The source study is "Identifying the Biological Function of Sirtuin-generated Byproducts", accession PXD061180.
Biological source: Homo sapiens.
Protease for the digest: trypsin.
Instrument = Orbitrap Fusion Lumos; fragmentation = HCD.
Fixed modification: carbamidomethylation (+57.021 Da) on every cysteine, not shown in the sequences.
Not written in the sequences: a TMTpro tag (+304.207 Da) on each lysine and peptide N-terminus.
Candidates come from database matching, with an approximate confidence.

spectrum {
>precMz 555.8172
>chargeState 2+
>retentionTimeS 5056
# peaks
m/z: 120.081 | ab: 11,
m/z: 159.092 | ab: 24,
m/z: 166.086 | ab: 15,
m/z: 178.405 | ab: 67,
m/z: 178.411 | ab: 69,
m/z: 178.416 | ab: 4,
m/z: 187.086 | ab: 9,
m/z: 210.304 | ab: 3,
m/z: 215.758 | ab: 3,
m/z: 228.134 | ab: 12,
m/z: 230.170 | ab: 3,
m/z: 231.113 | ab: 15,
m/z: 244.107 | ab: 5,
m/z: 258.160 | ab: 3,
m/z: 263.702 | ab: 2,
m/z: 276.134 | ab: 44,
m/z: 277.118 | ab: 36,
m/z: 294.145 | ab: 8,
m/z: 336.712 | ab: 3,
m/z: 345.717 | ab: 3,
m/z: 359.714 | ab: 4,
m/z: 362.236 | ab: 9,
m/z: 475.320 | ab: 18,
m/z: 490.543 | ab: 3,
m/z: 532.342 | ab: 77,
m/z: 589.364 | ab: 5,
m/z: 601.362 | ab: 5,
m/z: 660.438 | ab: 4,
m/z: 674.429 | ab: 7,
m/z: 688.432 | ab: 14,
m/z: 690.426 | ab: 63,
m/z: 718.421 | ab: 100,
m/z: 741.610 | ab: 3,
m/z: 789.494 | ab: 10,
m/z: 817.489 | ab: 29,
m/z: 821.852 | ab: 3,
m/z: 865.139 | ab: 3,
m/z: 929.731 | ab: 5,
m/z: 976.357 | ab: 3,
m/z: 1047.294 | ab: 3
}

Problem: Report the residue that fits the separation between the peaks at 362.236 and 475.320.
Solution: Observed difference: 113.084. Matching residue: leucine or isoleucine (L/I). Residue mass: 113.084.

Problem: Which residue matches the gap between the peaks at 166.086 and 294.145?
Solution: For a gap of 128.059, the match is glutamine (Q), with residue mass 128.059.

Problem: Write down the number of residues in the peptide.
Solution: Peptide length = 7 residues.

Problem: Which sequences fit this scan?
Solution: GLGWVQF
Chance of being right: 99%

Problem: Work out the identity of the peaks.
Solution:
| m/z | ion |
|---|---|
| 718.421 | b4 |
| 532.342 | b3 |
| 690.426 | a4 |
| 276.134 | y2-H2O |
| 277.118 | y2-NH3 |
| 817.489 | b5 |
| 159.092 | imm W |
| 475.320 | b2 |
| 166.086 | y1 |
| 228.134 | internal VQ |
| 120.081 | imm F |
| 789.494 | a5 |
| 362.236 | b1 |
| 294.145 | y2 |
| 244.107 | internal GW |

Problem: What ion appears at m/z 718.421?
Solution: m/z 718.421, ion b4, the first 4 residues (GLGW), charge 1+.

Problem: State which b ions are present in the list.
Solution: b1, b2, b3, b4 and b5.

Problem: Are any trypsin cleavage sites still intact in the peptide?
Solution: No missed sites.

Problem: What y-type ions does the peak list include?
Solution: y1 and y2.